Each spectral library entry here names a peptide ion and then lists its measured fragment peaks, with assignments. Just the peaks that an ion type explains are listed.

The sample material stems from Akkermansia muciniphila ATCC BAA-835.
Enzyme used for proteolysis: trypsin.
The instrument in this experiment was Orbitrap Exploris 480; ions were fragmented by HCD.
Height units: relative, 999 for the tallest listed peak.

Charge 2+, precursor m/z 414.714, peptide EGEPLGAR
-----
102.055 [235] (a1)
169.061 [174] (b2-H2O)
175.119 [163] (y1)
187.071 [99] (b2)
229.129 [176] (y2-NH3)
257.161 [546] (y5^2)
298.103 [77] (b3-H2O)
303.177 [519] (y3)
395.156 [97] (b4-H2O)
513.314 [999] (y5)
699.377 [81] (y7)
-----
Probability: 99%

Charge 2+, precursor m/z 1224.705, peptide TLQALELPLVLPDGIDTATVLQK
-----
242.149 [82] (int LQ)
310.212 [70] (int PLV)
313.187 [85] (int LQA)
343.197 [176] (b3)
388.254 [83] (y3)
396.225 [110] (b4-H2O)
414.234 [282] (b4)
423.295 [67] (int LPLV)
442.228 [99] (int QALE)
499.323 [77] (a5)
509.308 [113] (b5-H2O)
510.292 [158] (b5-NH3)
527.320 [209] (b5)
588.372 [83] (y5)
638.351 [320] (b6-H2O)
639.341 [110] (b6-NH3)
656.362 [558] (b6)
751.435 [227] (b7-H2O)
760.456 [124] (y7)
769.447 [343] (b7)
866.494 [67] (b8)
875.481 [91] (y8)
1045.587 [190] (y10)
1078.652 [136] (b10)
1257.668 [999] (y12)
1370.749 [499] (y13)
1469.822 [139] (y14)
1679.964 [982] (y16)
1793.057 [98] (y17)
-----
Probability: 99%

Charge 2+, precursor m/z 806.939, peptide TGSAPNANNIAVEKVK
-----
129.102 [136] (y1-H2O)
147.112 [75] (y1)
159.076 [116] (b2)
212.103 [100] (int PN)
228.098 [263] (b3-H2O)
246.108 [283] (b3)
246.181 [84] (y2)
283.139 [67] (int APN)
289.150 [56] (a4)
299.135 [286] (b4-H2O)
317.145 [114] (b4)
374.277 [89] (y3)
397.186 [44] (int PNAN)
503.318 [149] (y4)
511.225 [65] (int PNANN)
602.387 [92] (y5)
624.311 [57] (int PNANNI)
640.355 [160] (y12-NH3^2)
648.867 [999] (y12^2)
673.425 [207] (y6)
684.387 [172] (y13^2)
786.513 [67] (y7)
797.929 [44] (p-H2O^2)
798.427 [131] (p-NH3^2)
900.548 [79] (y8)
1014.594 [197] (y9)
1085.631 [150] (y10)
1199.679 [128] (y11)
1279.704 [69] (y12-NH3)
1296.727 [639] (y12)
-----
Probability: 99%